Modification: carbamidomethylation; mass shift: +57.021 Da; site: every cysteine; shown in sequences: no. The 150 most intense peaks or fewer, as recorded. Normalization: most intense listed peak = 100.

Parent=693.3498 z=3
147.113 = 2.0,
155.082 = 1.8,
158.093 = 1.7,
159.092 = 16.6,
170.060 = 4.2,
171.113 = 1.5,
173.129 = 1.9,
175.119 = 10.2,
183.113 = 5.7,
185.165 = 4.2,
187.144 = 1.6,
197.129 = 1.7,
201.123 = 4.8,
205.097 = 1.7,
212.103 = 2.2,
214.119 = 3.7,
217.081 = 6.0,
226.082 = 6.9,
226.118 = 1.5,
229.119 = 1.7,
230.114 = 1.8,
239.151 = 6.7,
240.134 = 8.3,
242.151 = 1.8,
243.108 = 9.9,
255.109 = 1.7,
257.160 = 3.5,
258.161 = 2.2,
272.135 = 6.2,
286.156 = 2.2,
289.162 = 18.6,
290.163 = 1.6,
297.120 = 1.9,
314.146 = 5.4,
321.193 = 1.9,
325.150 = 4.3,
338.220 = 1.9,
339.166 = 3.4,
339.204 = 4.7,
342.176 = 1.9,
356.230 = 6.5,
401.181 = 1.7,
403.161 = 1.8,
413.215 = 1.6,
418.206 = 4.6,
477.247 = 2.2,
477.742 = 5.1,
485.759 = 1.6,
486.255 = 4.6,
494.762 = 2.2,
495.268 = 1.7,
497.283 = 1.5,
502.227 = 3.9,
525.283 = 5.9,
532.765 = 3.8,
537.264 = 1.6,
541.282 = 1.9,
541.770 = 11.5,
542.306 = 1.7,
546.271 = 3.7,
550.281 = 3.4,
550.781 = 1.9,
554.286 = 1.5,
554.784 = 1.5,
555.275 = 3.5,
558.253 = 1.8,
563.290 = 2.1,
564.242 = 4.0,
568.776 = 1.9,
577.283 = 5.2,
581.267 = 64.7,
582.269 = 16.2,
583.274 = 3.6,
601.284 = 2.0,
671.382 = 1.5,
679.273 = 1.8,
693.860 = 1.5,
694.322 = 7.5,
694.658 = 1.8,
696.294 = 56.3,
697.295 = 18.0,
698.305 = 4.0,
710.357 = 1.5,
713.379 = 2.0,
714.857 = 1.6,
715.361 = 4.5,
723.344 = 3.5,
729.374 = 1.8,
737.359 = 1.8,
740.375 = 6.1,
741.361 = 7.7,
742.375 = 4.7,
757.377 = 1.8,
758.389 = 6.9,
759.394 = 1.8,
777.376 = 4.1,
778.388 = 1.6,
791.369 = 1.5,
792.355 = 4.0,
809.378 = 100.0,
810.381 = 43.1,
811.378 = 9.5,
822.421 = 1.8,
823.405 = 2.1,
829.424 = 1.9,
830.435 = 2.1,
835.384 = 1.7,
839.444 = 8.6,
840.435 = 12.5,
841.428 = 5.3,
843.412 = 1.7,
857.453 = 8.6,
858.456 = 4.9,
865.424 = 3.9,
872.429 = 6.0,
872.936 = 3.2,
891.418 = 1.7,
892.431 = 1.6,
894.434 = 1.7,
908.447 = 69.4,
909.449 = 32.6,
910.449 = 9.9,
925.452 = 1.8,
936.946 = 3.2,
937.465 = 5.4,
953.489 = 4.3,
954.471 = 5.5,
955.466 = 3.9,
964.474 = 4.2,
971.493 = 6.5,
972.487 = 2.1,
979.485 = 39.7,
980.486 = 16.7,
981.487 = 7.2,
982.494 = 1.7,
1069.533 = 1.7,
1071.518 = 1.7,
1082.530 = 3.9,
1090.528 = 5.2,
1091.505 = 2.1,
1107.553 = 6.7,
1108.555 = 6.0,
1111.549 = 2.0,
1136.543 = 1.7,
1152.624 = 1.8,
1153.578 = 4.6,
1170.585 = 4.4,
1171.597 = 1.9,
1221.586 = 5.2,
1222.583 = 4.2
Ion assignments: 158.093 -> y(1)-NH3 | 159.092 -> Imm-W | 171.113 -> internal-AV | 175.119 -> y(1) | 201.123 -> internal-EV-CO | 214.119 -> internal-VN | 217.081 -> internal-SE | 229.119 -> internal-EV | 239.151 -> b(2)-H2O | 240.134 -> b(2)-NH3 | 243.108 -> internal-NQ | 257.160 -> b(2) | 258.161 -> internal-VW-CO | 272.135 -> y(2)-NH3 | 286.156 -> internal-VW | 289.162 -> y(2) | 290.163 -> y(2) isotope | 314.146 -> internal-NQA | 338.220 -> b(3)-H2O | 339.204 -> b(3)-NH3 | 342.176 -> internal-VNQ | 356.230 -> b(3) | 401.181 -> y(3)-NH3 | 403.161 -> internal-WSE | 413.215 -> internal-VNQA | 418.206 -> y(3) | 477.247 -> b(8)-H2O++ | 477.742 -> b(8)-NH3++ | 486.255 -> b(8)++ | 502.227 -> internal-VWSE | 525.283 -> b(4)-NH3 | 541.770 -> b(9)-NH3++ | 542.306 -> b(4) | 550.281 -> b(9)++ | 550.781 -> b(9)++ isotope | 564.242 -> y(4)-NH3 | 577.283 -> b(10)-NH3++ | 581.267 -> y(4) | 582.269 -> y(4) isotope | 583.274 -> y(4) 2nd isotope | 679.273 -> y(5)-NH3 | 696.294 -> y(5) | 697.295 -> y(5) isotope | 698.305 -> y(5) 2nd isotope | 740.375 -> b(6)-H2O | 741.361 -> b(6)-NH3 | 758.389 -> b(6) | 759.394 -> b(6) isotope | 791.369 -> y(6)-H2O | 792.355 -> y(6)-NH3 | 809.378 -> y(6) | 810.381 -> y(6) isotope | 811.378 -> y(6) 2nd isotope | 839.444 -> b(7)-H2O | 857.453 -> b(7) | 858.456 -> b(7) isotope | 891.418 -> y(7)-NH3 | 908.447 -> y(7) | 909.449 -> y(7) isotope | 910.449 -> y(7) 2nd isotope | 953.489 -> b(8)-H2O | 954.471 -> b(8)-NH3 | 955.466 -> b(8)-NH3 isotope | 971.493 -> b(8) | 979.485 -> y(8) | 980.486 -> y(8) isotope | 981.487 -> y(8) 2nd isotope | 982.494 -> y(8) 3rd isotope | 1082.530 -> b(9)-NH3 | 1170.585 -> b(10) | 1171.597 -> b(10) isotope | 1221.586 -> y(10) | 1222.583 -> y(10) isotope
Candidate sequences:
  QKVWSEVNQAVLDYENR, firm, 99%
Mods: none | Monoisotopic mass: 2077.0229 Da | Precursor error: +2.3 ppm | Share of listed intensity explained: 78% | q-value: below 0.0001 | From protein: Glucose-induced degradation protein 8 homolog (GID8, Q9NWU2) | Order taken from the database: Q1-K2, S5-E6

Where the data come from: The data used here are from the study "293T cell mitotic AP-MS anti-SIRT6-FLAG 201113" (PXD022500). The sample comes from Homo sapiens. Experimental condition: strain: HEK293T; material: cells; treatment: paclitaxel (mitotic arrest); time: mitosis; medium: DMEM with 10% fetal bovine serum; extract: anti-FLAG immunoprecipitation, in-gel digest. For digestion, trypsin was used. Measured on Q Exactive HF (HCD).